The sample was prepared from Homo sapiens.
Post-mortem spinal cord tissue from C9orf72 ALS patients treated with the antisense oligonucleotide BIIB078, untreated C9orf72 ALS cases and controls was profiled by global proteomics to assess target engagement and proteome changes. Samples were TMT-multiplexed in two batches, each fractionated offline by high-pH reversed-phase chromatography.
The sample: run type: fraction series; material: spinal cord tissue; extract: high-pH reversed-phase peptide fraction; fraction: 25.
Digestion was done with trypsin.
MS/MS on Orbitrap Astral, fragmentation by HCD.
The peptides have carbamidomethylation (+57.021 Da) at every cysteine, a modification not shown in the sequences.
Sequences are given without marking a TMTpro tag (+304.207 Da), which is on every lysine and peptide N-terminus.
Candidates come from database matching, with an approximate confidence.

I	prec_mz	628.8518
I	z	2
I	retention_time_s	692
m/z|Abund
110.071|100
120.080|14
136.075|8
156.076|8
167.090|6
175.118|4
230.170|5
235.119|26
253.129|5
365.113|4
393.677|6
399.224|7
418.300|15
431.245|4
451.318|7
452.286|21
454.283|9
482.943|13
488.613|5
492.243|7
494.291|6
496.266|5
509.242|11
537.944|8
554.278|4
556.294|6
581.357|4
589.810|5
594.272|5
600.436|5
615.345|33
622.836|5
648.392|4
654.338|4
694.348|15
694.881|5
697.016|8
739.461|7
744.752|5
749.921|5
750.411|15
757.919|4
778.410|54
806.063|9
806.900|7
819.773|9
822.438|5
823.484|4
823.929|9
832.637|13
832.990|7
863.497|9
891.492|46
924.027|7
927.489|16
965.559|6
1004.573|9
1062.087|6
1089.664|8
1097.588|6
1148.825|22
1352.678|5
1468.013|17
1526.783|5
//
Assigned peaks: immonium H 110.071, b3 778.410, b4 891.492, b2 615.345, y2-H2O 235.119, b1 452.286, a3 750.411, immonium F 120.080, b5 1004.573, a4 863.497, immonium Y 136.075, y2 253.129
Match: FYYLIHP
Confidence in the match: 0.90
Molecular formula: C58[13C]7H90N10[15N]2O13
Explained intensity: 47%
Backbone bonds with an ion: 5 of 6
Observed mass: 1255.689 Da
Cleavage: one end was not made by the enzyme
Order taken from the database: H6-P7